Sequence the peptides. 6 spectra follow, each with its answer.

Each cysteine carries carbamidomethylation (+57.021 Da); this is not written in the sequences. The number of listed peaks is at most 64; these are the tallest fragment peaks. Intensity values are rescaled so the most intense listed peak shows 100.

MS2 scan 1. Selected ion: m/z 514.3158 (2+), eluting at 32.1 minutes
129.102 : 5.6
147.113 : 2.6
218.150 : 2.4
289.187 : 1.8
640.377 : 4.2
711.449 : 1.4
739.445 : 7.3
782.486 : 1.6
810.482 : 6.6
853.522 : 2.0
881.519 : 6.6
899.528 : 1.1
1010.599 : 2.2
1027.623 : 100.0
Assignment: RVLEAAVAAK
Match probability: 0.90
Chemical formula: C45H82N14O13
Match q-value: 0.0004
Protein match: Translation initiation factor eIF2B subunit alpha (EIF2B1, Q14232)
Precursor neutral mass: 1026.617 Da
Peak identities: 129.102 is y1-H2O, 147.113 is y1, 218.150 is y2, 289.187 is y3, 640.377 is b6, 711.449 is a7, 739.445 is b7, 782.486 is a8, 810.482 is b8, 853.522 is a9, 881.519 is b9, 1027.623 is precursor

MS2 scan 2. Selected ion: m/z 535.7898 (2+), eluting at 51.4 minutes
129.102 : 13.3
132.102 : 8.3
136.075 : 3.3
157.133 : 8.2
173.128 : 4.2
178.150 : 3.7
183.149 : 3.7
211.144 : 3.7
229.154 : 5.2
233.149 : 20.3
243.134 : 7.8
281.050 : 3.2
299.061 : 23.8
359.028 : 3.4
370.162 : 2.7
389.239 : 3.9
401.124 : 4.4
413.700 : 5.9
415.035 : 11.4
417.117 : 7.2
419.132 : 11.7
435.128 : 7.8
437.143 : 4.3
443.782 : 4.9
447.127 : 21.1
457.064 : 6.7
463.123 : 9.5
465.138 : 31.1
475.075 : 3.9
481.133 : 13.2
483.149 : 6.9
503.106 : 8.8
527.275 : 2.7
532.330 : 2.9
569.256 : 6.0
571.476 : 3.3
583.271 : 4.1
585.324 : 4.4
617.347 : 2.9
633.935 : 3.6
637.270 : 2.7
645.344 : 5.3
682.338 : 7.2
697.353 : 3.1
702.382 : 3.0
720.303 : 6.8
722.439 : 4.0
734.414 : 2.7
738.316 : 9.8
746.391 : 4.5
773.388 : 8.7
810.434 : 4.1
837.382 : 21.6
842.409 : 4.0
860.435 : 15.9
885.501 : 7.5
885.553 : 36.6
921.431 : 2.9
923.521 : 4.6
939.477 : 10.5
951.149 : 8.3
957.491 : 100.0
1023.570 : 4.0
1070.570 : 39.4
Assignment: LPNEEVKEL
Match probability: 0.99
Chemical formula: C47H79N11O17
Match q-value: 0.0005
Protein match: Synaptojanin-1 (SYNJ1, O43426)
Precursor neutral mass: 1069.565 Da
Peak identities: 132.102 is y1, 183.149 is a2, 211.144 is b2, 243.134 is y2-H2O, 389.239 is y3, 527.275 is precursor-NH3++, 569.256 is internal PNEEV, 583.271 is b5, 617.347 is y5, 682.338 is b6, 697.353 is internal PNEEVK, 746.391 is y6, 810.434 is b7, 860.435 is y7, 939.477 is b8, 957.491 is y8, 1070.570 is precursor

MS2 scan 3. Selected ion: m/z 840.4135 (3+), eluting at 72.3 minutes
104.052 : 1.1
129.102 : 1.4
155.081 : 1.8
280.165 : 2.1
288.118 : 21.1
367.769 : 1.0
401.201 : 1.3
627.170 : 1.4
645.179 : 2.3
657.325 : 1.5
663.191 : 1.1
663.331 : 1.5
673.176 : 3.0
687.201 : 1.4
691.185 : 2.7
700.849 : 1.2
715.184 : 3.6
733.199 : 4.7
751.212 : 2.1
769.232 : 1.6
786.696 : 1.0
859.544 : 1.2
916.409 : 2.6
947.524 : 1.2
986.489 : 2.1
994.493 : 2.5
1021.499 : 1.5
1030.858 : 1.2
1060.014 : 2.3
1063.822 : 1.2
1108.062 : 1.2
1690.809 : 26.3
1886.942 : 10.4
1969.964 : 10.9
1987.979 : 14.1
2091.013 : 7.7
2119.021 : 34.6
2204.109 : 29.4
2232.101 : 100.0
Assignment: AASRSQAEDVRVEGSFPVTMLPGD
Match probability: 0.90
Chemical formula: C106H171N31O38S
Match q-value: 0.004
Protein match: Isocitrate dehydrogenase [NAD] subunit beta, mitochondrial (IDH3B, O43837)
Precursor neutral mass: 2518.219 Da
Peak identities: 104.052 is immonium M, 155.081 is internal PG, 288.118 is y3, 401.201 is y4, 916.409 is b9, 994.493 is b19++, 1060.014 is b20++, 1690.809 is b16, 1886.942 is b18, 1969.964 is b19-H2O, 1987.979 is b19, 2091.013 is a20, 2119.021 is b20, 2204.109 is a21, 2232.101 is b21

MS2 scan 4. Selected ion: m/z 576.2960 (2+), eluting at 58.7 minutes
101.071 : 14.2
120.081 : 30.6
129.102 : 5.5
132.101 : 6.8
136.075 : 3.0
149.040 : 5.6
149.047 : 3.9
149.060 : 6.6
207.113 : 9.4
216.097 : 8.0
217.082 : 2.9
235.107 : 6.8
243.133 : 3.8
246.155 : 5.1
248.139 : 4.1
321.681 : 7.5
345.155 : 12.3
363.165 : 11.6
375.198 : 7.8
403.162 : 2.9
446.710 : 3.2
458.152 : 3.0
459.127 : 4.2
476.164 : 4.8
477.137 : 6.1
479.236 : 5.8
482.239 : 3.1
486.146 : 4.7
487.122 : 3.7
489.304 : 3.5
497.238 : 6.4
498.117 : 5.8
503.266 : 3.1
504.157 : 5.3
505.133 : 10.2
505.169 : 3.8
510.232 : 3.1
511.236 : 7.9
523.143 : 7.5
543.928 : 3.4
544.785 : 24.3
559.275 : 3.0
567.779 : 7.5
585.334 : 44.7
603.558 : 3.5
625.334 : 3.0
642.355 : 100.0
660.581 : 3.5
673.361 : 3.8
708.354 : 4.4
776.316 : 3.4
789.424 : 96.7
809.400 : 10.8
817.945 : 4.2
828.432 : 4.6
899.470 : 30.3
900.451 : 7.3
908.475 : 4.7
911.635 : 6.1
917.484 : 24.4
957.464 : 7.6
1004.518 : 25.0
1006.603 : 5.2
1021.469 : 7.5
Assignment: FSQFGPIERA
Match probability: 0.99
Chemical formula: C53H78N14O15
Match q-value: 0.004
Protein match: Splicing factor, proline- and glutamine-rich (SFPQ, P23246)
Precursor neutral mass: 1150.577 Da
Peak identities: 101.071 is immonium Q, 120.081 is immonium F, 207.113 is a2, 216.097 is internal SQ, 235.107 is b2, 243.133 is internal IE, 246.155 is y2, 321.681 is y6++, 345.155 is b3-H2O, 363.165 is b3, 375.198 is y3, 482.239 is a4, 510.232 is b4, 567.779 is precursor-NH3++, 585.334 is y5, 625.334 is y6-NH3, 642.355 is y6, 789.424 is y7, 899.470 is y8-H2O, 900.451 is y8-NH3, 917.484 is y8, 1004.518 is y9

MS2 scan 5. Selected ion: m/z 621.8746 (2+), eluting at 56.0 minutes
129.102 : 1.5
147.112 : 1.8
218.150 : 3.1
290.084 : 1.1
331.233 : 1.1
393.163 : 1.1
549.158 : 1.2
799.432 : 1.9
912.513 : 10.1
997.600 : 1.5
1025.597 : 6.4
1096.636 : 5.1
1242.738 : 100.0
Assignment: LLREAESLIAK
Match probability: 0.90
Chemical formula: C55H99N15O17
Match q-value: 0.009
Protein match: T-complex protein 1 subunit beta (CCT2, P78371)
Precursor neutral mass: 1241.735 Da
Peak identities: 129.102 is y1-H2O, 147.112 is y1, 218.150 is y2, 331.233 is y3, 799.432 is b7, 912.513 is b8, 997.600 is a9, 1025.597 is b9, 1096.636 is b10, 1242.738 is precursor

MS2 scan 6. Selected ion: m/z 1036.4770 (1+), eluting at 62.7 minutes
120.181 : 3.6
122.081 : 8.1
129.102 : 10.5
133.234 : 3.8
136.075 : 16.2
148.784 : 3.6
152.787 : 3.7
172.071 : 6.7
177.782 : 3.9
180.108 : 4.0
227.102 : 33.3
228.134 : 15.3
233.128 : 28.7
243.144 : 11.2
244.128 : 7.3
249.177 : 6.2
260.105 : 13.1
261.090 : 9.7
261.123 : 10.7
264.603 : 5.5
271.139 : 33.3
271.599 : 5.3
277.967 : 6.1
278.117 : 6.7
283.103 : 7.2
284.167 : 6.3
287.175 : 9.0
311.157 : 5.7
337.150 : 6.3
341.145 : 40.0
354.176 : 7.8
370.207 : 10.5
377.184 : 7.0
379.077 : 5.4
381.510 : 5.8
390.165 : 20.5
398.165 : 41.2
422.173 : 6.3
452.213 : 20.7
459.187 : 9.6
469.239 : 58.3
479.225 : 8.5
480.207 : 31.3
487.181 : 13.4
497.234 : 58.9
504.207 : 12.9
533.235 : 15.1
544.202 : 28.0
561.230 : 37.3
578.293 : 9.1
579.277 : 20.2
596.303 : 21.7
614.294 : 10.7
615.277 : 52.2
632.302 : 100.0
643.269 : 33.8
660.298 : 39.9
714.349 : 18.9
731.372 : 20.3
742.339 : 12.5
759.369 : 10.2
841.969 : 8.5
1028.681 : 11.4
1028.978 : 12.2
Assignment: YPENGVVQM
Match probability: 0.99
Chemical formula: C45H69N11O15S
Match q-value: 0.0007
Protein match: E3 ubiquitin-protein ligase UHRF1 (UHRF1, Q96T88)
Precursor neutral mass: 1035.470 Da
Peak identities: 136.075 is immonium Y, 233.128 is a2, 260.105 is y2-H2O, 261.123 is b2, 271.139 is internal NGV, 278.117 is y2, 341.145 is internal PEN, 370.207 is internal NGVV, 377.184 is y3, 390.165 is b3, 398.165 is internal PENG, 487.181 is b4-NH3, 497.234 is internal PENGV, 504.207 is b4, 533.235 is a5, 544.202 is b5-NH3, 561.230 is b5, 596.303 is internal PENGVV, 632.302 is a6, 643.269 is b6-NH3, 660.298 is b6, 731.372 is a7, 742.339 is b7-NH3, 759.369 is b7

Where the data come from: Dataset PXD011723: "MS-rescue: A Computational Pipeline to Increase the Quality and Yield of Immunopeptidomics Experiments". Organism of origin: Homo sapiens. Was there a digestion step? No, the peptides were measured without protease treatment. Spectra from Orbitrap Fusion Lumos.